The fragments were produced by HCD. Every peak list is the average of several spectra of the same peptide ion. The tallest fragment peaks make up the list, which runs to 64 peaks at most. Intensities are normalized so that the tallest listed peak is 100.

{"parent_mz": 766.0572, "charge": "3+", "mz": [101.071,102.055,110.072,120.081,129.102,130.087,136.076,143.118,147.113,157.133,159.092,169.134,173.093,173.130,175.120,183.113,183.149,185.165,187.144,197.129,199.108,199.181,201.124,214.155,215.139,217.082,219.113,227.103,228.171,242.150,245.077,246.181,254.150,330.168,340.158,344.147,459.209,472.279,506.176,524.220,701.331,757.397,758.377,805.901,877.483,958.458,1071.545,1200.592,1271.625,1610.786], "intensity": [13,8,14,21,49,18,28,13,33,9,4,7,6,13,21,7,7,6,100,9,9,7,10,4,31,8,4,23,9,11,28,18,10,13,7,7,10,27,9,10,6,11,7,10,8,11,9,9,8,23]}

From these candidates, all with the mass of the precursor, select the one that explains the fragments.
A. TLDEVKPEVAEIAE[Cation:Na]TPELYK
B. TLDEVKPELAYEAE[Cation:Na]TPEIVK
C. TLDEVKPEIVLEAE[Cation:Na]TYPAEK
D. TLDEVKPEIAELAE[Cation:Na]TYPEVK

D
For the b and y ions, the match counts are 7 for A, 10 for B, 8 for C and 12 for D.

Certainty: 0.99
Fragment annotation: 102.055 = imm. E | 129.102 = y1-H2O | 130.087 = y1-NH3 | 136.076 = imm. Y | 147.113 = y1 | 187.144 = a2 | 197.129 = b2-H2O | 199.108 = internal PE-CO | 215.139 = b2 | 217.082 = internal DE-CO | 227.103 = internal PE | 228.171 = y2-H2O | 245.077 = internal DE | 246.181 = y2 | 330.168 = b3 | 344.147 = internal DEV | 459.209 = b4 | 472.279 = y4 | 805.901 = y14++ | 958.458 = y8 | 1071.545 = y9 | 1200.592 = y10 | 1271.625 = y11 | 1610.786 = y14